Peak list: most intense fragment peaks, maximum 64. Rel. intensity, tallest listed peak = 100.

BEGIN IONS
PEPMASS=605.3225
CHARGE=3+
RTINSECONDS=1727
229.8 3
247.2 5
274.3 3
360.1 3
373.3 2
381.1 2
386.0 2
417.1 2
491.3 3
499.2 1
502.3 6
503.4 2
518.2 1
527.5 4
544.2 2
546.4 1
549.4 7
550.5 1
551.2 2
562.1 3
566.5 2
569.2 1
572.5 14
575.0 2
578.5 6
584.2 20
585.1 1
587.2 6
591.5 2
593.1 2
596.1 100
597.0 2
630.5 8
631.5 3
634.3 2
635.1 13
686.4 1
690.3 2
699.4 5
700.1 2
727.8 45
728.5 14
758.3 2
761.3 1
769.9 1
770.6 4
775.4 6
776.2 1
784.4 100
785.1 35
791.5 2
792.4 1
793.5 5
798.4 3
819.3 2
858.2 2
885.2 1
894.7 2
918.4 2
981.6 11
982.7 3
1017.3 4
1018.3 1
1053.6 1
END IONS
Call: VM[+15.9949]LGETNPADSK[+6.0201]PGTIR[+6.0201] (almost certain)
Modified residues: oxidation on M2, a heavy SILAC label on K12 and a heavy SILAC label on R17
Elemental formula: C63[13C]12H128N22O27S
Theoretical neutral mass: 1812.9443 Da
Backbone bonds with an ion: 9 of 16
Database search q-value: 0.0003
Fragment ions:
- 549.4: y5
- 770.6: y7
- 527.5: y10^2
- 584.2: y11^2
- 635.1: y12^2
- 699.4: y13^2
- 727.8: y14^2
- 784.4: y15^2
- 858.2: y16^2
- 572.5: y16^3
- 247.2: b2
- 360.1: b3
- 417.1: b4
- 550.5: y5 13C

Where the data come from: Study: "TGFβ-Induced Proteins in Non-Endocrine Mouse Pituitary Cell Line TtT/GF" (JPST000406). Species of origin: Mus musculus. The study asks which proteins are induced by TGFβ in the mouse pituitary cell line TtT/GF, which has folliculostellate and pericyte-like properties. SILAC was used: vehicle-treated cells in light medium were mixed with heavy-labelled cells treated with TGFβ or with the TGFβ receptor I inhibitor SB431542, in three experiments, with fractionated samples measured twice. The sample: strain: TtT/GF; material: cultured cells; silac mix: vehicle (light) and TGFβ (heavy); fraction: fraction 10. Digestion protease: trypsin. MS/MS acquired on LTQ Orbitrap. Fragment masses are of low resolution, good to about 0.5 m/z.